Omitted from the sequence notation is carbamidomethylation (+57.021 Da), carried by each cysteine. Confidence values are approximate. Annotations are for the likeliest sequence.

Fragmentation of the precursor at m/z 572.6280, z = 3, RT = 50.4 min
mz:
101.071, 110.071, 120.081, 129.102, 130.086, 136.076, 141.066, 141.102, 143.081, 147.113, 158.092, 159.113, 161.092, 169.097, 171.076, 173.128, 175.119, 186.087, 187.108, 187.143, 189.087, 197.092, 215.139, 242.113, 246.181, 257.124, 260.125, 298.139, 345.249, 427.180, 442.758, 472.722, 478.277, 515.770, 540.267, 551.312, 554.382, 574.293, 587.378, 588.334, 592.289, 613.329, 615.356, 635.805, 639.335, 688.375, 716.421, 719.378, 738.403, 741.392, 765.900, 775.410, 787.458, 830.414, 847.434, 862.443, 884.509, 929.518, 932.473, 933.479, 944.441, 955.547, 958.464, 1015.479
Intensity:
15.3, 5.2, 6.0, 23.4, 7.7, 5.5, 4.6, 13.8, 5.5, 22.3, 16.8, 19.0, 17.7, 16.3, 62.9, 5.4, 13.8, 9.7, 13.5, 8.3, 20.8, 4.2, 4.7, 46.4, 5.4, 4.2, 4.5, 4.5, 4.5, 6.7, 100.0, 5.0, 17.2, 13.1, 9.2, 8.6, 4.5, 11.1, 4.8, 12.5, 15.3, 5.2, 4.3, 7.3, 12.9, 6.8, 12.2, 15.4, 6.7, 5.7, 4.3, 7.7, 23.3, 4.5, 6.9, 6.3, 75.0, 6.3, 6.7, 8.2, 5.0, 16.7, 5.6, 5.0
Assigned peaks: 129.102 [y1-H2O], 147.113 [y1], 158.092 [a2], 719.378 [y6], 101.071 [immonium Q], 588.334 [y5], 186.087 [b2], 130.086 [y1-NH3], 847.434 [y7], 741.392 [b7], 958.464 [y8-NH3], 613.329 [b6], 830.414 [y7-NH3], 765.900 [y13++], 257.124 [b3]
Potential peptides:
#1 NAAKEVQQQMAEQLK, good
Modified residues: none; Formula: C71H122N22O25S; Precursor error: -2.9 ppm; Intensity explained: 19%; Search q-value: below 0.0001; Protein: Orotidine 5'-phosphate decarboxylase (pyrF, A0A415N271); Protein positions: 257-271; Organism: Bacteroides intestinalis; Observed mass: 1714.862 Da; Order not fixed by the main ion series: N1-A2, K4-V6, A11-L14
Another precursor seems to contribute: TSAPAEEIVVK (2+), giving 189.087 [b2], 246.181 [y2], 260.125 [b3], 345.249 [y3], 587.378 [y5], 716.421 [y6], 787.458 [y7], 884.509 [y8], 955.547 [y9]

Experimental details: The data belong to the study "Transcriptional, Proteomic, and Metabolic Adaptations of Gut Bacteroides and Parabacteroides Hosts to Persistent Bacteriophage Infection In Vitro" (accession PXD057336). The sample was digested using trypsin. The instrument was Orbitrap Exploris 480, and the fragmentation method was HCD.